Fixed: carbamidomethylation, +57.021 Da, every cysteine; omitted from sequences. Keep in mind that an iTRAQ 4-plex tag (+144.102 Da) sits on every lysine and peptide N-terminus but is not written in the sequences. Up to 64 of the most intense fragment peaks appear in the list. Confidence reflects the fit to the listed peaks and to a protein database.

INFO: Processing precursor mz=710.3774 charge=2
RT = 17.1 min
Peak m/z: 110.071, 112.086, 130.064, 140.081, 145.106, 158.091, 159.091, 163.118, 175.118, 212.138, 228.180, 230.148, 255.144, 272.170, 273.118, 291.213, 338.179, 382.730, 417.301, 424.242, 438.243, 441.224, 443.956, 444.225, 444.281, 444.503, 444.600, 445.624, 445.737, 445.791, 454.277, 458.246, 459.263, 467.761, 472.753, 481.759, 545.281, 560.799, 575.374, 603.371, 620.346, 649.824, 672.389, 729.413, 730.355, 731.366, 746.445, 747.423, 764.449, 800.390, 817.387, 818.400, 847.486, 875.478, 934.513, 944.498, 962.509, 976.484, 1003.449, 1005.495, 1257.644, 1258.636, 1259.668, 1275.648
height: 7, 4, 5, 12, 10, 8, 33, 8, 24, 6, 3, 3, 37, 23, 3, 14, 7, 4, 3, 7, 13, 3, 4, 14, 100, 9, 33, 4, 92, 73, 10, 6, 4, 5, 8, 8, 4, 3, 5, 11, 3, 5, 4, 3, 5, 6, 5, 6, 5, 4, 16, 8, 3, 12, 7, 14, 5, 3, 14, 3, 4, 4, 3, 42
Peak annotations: 175.118 -> y1, 272.170 -> y2, 458.246 -> y3, 545.281 -> y4, 730.355 -> y6, 817.387 -> y7, 1003.449 -> y9, 417.301 -> b1, 603.371 -> b3, 747.423 -> b5, 875.478 -> b6, 438.243 -> b6²⁺, 962.509 -> b7, 481.759 -> b7²⁺, 158.091 -> y1-NH3, 255.144 -> y2-NH3, 441.224 -> y3-NH3, 672.389 -> b4-H2O, 729.413 -> b5-H2O, 944.498 -> b7-H2O, 472.753 -> b7-H2O²⁺, 575.374 -> a3, 847.486 -> a6, 934.513 -> a7, 273.118 -> internal-SGQ, 112.086 -> immonium R-NH3, 159.091 -> immonium W, 145.106 -> whole tag, 818.400 -> y7 M+1
Sequence: KGESGQSWPR
Probability correct: 0.99
Elemental formula: C56[13C]6H98N18[15N]2O18
Theoretical neutral mass: 1418.7510 Da
Mass error: -7.6 ppm
Cleavages seen: 8 of 9
Order not shown by the fragments: G2-E3

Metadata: This one is from Homo sapiens. Conditions of this sample: strain: HCT116; material: cells; health: colorectal cancer; itraq mix: metastatic clone (116, 117) vs non-metastatic parent clone (114, 115). The enzyme used for digestion was trypsin. These spectra were measured on LTQ Orbitrap Velos.